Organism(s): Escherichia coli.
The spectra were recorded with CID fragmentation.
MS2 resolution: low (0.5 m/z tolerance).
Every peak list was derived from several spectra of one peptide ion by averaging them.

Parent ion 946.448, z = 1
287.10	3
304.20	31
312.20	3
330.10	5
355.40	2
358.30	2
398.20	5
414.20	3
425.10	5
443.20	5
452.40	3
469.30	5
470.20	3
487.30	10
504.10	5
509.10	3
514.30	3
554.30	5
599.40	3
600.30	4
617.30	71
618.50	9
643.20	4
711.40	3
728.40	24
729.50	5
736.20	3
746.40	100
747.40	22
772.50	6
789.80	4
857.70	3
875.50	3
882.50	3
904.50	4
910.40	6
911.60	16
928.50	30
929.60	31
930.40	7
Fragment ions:
y2: 304.20
y4-NH3: 487.30
y5: 617.30
y6-H2O: 728.40
y6-H2O isotope: 729.50
y6: 746.40
y6 isotope: 747.40
p-H2O: 928.50
Shortlist:
- AEELAEER 0.99
PTMs: none | Formula: C38H63N11O17 | Monoisotopic mass: 945.4403 Da | Explained intensity: 64% | From protein: ATP-dependent protease ATPase subunit HslU (hslU, P0A6H5) | Residues: 123-130 | Stretches of unproven order: A1-E2, L4-E6, E7-R8